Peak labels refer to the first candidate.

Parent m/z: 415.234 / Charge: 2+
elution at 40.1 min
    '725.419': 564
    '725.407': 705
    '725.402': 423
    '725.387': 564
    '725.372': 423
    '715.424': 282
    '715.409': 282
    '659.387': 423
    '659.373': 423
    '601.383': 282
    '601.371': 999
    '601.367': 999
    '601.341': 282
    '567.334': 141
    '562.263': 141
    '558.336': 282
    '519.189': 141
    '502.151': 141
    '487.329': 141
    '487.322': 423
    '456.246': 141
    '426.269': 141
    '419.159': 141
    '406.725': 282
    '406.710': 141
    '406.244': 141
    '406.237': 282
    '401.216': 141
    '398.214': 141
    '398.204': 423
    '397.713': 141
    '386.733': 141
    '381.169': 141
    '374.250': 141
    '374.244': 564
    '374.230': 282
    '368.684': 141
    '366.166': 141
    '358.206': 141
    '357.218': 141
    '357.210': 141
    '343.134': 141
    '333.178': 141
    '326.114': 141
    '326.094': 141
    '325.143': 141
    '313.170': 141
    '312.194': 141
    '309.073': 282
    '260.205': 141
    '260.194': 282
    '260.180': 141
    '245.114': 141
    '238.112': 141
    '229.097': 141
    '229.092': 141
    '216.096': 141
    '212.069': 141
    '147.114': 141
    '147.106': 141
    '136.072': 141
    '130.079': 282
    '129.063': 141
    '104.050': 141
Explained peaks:
147.11 → y1+ +K
260.19 → y2+ +L
374.24 → y3+ +N
487.32 → y4+ +L
601.37 → y5+ +N
715.41 → y6+ +N
358.21 → y6++
229.09 → b2+ +NN
343.13 → b3+ +N
357.21 → y3-NH3+
212.07 → b2-NH3+
326.11 → b3-NH3+
406.71 → prec-NH3++
Match: NNNLNLK
Estimated probability: 98%
Close rivals: -
Chemical formula: C34H60N12O12
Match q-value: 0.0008
Taxon: Chlamydomonas reinhardtii
Order not fixed by the main ion series: none

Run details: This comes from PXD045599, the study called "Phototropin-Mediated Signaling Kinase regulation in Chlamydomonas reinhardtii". Sampled organism(s): Chlamydomonas reinhardtii. The peptides result from digestion with trypsin. Run on TripleTOF 5600.